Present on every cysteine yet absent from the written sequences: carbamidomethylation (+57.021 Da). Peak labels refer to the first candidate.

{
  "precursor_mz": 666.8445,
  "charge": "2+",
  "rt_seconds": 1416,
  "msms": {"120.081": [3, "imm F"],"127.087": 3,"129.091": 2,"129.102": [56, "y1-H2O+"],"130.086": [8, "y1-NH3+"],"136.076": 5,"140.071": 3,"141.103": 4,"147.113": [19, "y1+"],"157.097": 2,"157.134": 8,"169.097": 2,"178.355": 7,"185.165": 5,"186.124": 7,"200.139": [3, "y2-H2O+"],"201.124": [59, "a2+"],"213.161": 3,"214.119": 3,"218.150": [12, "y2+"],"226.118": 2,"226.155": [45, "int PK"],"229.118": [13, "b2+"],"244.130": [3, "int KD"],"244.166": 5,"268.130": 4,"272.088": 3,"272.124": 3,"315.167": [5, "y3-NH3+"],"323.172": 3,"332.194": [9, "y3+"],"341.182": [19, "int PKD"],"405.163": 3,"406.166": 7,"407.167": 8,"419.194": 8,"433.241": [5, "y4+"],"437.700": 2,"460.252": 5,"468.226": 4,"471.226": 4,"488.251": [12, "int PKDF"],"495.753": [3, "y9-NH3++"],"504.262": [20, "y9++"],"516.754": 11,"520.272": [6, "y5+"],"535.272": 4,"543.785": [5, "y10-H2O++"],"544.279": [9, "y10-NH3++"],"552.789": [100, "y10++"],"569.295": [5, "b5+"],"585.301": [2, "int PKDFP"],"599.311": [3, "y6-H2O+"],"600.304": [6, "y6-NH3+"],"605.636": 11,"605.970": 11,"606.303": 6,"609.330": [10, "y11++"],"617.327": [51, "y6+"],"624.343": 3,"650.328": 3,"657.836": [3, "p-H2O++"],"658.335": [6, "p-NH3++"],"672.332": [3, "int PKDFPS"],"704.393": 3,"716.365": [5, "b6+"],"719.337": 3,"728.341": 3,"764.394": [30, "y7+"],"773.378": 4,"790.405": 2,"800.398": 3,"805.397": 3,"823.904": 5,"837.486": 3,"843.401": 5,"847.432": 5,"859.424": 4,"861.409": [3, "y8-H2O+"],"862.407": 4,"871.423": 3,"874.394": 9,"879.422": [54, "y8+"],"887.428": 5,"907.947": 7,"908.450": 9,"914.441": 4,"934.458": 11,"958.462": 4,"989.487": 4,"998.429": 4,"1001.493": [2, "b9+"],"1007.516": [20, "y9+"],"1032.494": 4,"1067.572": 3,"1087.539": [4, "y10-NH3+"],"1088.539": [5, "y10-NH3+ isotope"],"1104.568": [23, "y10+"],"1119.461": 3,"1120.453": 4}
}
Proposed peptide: DLPKDFPSTNAK (0.99)
Formula: C59H93N15O20; Calculated mass: 1331.6721 Da; Mass error: +1.7 ppm; Share of listed intensity explained: 69%; Cleavages seen: 11 of 11; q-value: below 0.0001; Observed mass: 1331.674 Da

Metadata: organism=Arabidopsis thaliana. Conditions of this sample: material: whole seedlings; time: 11 days old. Peptides were generated by digestion with trypsin. Fragmentation was carried out by HCD, with Orbitrap Fusion Lumos as the instrument.